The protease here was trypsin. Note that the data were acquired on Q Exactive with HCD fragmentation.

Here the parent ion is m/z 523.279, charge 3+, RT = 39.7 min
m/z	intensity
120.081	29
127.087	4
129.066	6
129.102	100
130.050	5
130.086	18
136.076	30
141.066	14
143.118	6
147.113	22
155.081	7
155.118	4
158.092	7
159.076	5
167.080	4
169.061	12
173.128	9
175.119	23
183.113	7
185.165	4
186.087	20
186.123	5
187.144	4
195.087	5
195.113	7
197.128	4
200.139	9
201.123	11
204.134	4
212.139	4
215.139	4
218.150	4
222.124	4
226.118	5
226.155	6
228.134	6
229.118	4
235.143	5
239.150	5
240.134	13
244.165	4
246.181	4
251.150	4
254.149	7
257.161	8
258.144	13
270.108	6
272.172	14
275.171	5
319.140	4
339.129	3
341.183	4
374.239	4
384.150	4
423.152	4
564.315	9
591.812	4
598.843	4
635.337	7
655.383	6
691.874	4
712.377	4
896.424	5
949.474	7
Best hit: ANLSDFDRFKVQK
How sure: almost certain
Modifications: none; Formula: C70H110N20O21; Calculated monoisotopic mass: 1566.8154 Da; Intensity explained: 44%; Cleavages seen: 6 of 12; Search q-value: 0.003; Observed mass: 1566.815 Da; Order taken from the database: A1-N2, D5-K10
Annotation: 129.102 -> y1-H2O, 120.081 -> immonium F, 147.113 -> y1, 186.087 -> b2, 130.086 -> y1-NH3, 258.144 -> y2-NH3, 169.061 -> b2-NH3, 257.161 -> y2-H2O, 158.092 -> a2, 635.337 -> y10²⁺, 275.171 -> y2, 591.812 -> y9²⁺, 691.874 -> y11²⁺, 374.239 -> y3